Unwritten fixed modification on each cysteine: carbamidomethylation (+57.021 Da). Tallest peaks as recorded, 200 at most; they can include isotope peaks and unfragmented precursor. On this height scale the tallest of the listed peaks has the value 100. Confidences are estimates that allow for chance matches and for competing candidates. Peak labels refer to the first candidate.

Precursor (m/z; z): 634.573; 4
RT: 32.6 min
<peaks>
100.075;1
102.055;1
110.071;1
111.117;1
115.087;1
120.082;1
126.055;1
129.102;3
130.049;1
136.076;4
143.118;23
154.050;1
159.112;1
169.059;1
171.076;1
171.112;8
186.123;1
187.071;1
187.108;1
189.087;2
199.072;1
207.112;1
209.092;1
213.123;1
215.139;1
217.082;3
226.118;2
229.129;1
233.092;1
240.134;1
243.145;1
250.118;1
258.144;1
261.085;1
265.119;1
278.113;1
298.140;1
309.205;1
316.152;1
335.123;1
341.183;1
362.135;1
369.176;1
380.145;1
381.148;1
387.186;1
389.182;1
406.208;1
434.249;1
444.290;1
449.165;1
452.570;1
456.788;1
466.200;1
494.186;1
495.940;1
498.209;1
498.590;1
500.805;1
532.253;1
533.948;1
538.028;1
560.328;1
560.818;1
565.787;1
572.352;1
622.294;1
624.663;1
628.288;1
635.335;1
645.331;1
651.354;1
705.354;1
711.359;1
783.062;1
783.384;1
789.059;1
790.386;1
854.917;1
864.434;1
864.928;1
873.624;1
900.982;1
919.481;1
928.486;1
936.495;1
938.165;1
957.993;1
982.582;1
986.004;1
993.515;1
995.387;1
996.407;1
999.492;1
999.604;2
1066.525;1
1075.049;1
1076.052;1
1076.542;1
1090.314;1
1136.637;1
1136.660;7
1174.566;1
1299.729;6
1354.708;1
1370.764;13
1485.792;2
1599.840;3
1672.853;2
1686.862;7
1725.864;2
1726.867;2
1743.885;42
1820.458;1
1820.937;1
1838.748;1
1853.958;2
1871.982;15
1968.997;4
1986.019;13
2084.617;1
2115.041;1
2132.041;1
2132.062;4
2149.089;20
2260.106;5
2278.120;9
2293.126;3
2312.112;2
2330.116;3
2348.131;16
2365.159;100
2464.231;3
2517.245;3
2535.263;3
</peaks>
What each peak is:
444.290,y4
572.352,y5 +Q
456.788,y8^2 +RAI
999.604,y9 +S
1136.660,y10 +H
1299.729,y11 +Y
1370.764,y12 +A
1485.792,y13 +D
495.940,y13^3
1599.840,y14 +N
533.948,y14^3
1686.862,y15 +S
1743.885,y16 +G
1871.982,y17 +K
936.495,y17^2
624.663,y17^3
1986.019,y18 +N
993.515,y18^2
2149.089,y19 +Y
1075.049,y19^2
2278.120,y20 +E
2365.159,y21 +S
789.059,y21^3
2464.231,y22 +V
171.112,b2 +AV
258.144,b3 +S
387.186,b4 +E
229.129,y2-NH3
982.582,y9-NH3
1725.864,y16-H2O
1853.958,y17-H2O
1968.997,y18-NH3
2132.062,y19-NH3
1066.525,y19-NH3^2
2260.106,y20-H2O
2348.131,y21-NH3
1174.566,y21-NH3^2
240.134,b3-H2O
369.176,b4-H2O
143.118,a2
2535.263,prec
159.112,internal-VS-CO
186.123,internal-KG
187.071,internal-DA
187.108,internal-VS
189.087,internal-SE-CO
199.072,internal-SE-H2O
217.082,internal-SE
243.145,internal-NK
250.118,internal-YN-CO
278.113,internal-YN
298.140,internal-VSE-H2O
316.152,internal-VSE
362.135,internal-SEY-H2O
380.145,internal-SEY
406.208,internal-YNK
494.186,internal-SEYN
102.055,Imm-E
110.071,Imm-H
136.076,Imm-Y
381.148,internal-SEY M+1
1726.867,y16-H2O M+1
Putative peptide: AVSEYNKGSNDAYHSRAIQVVRA
Reliability: almost certain
Also possible: none close
Formula: C108H171N35O36
Intensity explained: 89%
Cleavages seen: 17 of 22
Protein: Cystatin-C (Cst3, P21460)
Precursor neutral mass: 2534.263 Da

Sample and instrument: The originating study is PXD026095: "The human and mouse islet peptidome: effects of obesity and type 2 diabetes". Species in the dataset: Homo sapiens and Mus musculus. Digestion: none; peptides measured without protease treatment. MS used: Q Exactive.